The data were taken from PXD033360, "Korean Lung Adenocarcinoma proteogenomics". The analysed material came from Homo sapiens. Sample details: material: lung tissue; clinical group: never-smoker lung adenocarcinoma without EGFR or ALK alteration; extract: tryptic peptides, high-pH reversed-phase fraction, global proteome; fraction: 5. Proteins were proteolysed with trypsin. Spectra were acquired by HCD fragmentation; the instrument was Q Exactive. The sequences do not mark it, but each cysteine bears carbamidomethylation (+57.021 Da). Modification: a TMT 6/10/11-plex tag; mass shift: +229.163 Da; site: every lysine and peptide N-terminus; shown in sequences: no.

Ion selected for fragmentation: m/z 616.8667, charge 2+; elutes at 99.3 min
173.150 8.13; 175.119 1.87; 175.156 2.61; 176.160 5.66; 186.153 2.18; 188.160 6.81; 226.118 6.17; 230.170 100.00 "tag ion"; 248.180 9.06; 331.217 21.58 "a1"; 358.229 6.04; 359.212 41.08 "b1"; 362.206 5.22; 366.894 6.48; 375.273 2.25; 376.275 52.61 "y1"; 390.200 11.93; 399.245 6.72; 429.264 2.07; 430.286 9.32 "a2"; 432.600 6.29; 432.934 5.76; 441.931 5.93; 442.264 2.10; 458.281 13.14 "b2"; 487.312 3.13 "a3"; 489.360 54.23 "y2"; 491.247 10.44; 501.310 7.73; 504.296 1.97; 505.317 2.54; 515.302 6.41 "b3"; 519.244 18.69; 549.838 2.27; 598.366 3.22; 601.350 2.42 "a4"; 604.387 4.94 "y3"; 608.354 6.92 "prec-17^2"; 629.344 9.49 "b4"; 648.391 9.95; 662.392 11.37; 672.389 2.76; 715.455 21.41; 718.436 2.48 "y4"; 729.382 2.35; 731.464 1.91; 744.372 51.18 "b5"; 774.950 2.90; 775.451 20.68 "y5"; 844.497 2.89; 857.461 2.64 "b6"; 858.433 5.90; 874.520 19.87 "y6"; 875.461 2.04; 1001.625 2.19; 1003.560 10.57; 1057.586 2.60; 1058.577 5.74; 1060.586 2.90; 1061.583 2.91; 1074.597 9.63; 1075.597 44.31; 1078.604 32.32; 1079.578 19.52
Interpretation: EVGNDLK
Estimated confidence: 0.99
Close rivals: nothing close
Chemical formula: C48[13C]8H95N11[15N]2O17; Calculated mass: 1231.7178 Da; Precursor mass error: +0.9 ppm; Explained intensity: 55%; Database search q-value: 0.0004